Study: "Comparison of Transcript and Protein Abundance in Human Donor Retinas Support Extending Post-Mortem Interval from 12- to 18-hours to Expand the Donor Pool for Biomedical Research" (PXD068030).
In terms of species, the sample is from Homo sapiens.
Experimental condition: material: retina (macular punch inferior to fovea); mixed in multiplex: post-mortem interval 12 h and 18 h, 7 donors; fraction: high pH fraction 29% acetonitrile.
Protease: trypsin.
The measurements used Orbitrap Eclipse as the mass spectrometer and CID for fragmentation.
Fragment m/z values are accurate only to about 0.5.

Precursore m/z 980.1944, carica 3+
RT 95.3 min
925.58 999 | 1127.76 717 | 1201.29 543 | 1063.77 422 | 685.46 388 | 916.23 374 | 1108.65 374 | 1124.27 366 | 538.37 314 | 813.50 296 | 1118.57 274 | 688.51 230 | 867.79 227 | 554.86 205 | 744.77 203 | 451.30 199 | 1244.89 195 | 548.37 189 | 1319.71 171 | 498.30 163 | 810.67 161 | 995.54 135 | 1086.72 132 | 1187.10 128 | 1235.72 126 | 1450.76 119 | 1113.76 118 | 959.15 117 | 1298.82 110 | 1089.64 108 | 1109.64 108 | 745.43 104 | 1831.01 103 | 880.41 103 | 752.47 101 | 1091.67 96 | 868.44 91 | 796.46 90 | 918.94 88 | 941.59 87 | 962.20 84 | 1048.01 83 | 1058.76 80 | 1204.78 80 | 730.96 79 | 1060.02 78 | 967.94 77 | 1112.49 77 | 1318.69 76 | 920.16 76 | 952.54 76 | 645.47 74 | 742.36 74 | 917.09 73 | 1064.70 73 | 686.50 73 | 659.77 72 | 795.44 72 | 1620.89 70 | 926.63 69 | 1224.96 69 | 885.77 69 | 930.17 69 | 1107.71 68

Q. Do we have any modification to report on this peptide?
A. Yes. The peptide carries the following: a TMTpro tag on the N-terminus and a TMTpro tag on K21.

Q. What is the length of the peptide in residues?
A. Length: 21 residues.

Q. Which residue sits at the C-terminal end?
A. K (lysine).

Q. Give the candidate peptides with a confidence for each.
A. [+304.2071]-PGGVHQDLPLGLMDDIYQFSK[+304.2071] (99%)

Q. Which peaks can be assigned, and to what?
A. 451.30 -> y1 +K[+304.2071], 538.37 -> y2 +S, 685.46 -> y3 +F, 813.50 -> y4 +Q, 1089.64 -> y6 +IY, 1204.78 -> y7 +D, 1319.71 -> y8 +D, 1450.76 -> y9 +M, 1620.89 -> y11 +GL, 1831.01 -> y13 +PL, 916.23 -> y13++, 752.47 -> b5, 880.41 -> b6 +Q, 995.54 -> b7 +D, 1108.65 -> b8 +L, 554.86 -> b8++, 1318.69 -> b10 +PL, 659.77 -> b10++, 688.51 -> b11++ +G, 744.77 -> b12++ +L, 810.67 -> b13++ +M, 868.44 -> b14++ +D, 925.58 -> b15++ +D, 1063.77 -> b17++ +IY, 1127.76 -> b18++ +Q, 1201.29 -> b19++ +F, 1244.89 -> b20++ +S, 795.44 -> y4-H2O, 796.46 -> y4-NH3, 1091.67 -> b8-NH3, 1118.57 -> b18-H2O++, 1235.72 -> b20-H2O++, 498.30 -> b3-H2O or b7++, 686.50 -> y3 isotope, 1109.64 -> b8 isotope

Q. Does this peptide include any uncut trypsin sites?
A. There are none.